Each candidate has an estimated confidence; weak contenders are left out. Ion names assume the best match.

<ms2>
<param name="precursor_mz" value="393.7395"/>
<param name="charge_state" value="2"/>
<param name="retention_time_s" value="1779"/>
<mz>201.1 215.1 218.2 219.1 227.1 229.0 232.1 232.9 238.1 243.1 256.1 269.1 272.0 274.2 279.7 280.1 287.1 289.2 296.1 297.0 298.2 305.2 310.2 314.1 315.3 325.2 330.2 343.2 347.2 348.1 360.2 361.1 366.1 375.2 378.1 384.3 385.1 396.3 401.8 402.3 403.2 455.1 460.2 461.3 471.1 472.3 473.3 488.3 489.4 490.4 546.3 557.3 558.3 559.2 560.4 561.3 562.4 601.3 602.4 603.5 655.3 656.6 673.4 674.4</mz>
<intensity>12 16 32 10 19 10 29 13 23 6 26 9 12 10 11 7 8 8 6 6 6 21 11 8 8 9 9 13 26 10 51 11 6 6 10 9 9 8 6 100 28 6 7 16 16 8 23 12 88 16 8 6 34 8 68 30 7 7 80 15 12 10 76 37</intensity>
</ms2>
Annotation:
- y2 +AK, 218.2
- y3 +S, 305.2
- y4 +P, 402.3
- y5 +A, 473.3
- y6 +S, 560.4
- y7 +L, 673.4
- b2 +LL, 227.1
- b3 +S, 314.1
- y4-H2O, 384.3
- b3-H2O, 296.1
- y4+i, 403.2
- y6+i, 561.3
- y7+i, 674.4
ID: LLSAPSAK, strong, 95%
Modified residues: none
Chemical formula: C35H63N9O11
Order not fixed by the main ion series: A7-K8

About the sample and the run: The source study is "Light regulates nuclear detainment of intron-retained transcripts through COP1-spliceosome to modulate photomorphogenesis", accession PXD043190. Sample organism: Arabidopsis thaliana. The sample: genotype: DCS6 overexpression (YFP tag); treatment: immunoprecipitation bait DCS6 (YFP tag). Enzyme: trypsin. Spectra were recorded on Orbitrap Fusion using HCD fragmentation. Expect fragment mass errors of up to 0.5 m/z.